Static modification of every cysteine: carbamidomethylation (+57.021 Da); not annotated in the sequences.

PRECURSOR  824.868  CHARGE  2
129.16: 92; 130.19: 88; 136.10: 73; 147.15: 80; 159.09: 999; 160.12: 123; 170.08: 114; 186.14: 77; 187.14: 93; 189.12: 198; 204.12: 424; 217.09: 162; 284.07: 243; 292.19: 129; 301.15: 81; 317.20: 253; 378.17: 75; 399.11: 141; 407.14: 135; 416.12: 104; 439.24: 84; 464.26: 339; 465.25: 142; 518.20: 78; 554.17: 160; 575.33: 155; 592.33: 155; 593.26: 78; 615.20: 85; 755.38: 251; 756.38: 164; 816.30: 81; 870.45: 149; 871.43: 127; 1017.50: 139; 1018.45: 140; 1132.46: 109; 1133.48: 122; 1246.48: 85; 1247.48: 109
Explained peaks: {"y_1-H2O": 129.16, "imm. Y": 136.10, "y_1": 147.15, "imm. W": 159.09, "y_2-H2O": 186.14, "y_2-NH3": 187.14, "a_2": 189.12, "y_2": 204.12, "b_2": 217.09, "y_3": 317.20, "y_6++": 378.17, "y_4": 464.26, "y_4 iso1": 465.25, "y_5-NH3": 575.33, "y_5": 592.33, "y_5 iso1": 593.26, "b_5-NH3": 615.20, "y_6": 755.38, "y_7": 870.45, "y_8": 1017.50, "y_9": 1132.46, "y_10": 1246.48}
Interpretation: SEWNDFDYQFLGK - high, 99%
Formula: C77H101N17O24 | Monoisotopic mass: 1647.7205 Da | Share of listed intensity explained: 65% | Cleavages seen: 11 of 12 | Precursor neutral mass: 1647.721 Da

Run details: This one is from Trichodesmium erythraeum IMS101. Conditions of this sample: strain: IMS101. Protein digestion was performed with trypsin. The experiment used Orbitrap Fusion as its mass spectrometer. Fragment tolerance: 0.5 m/z.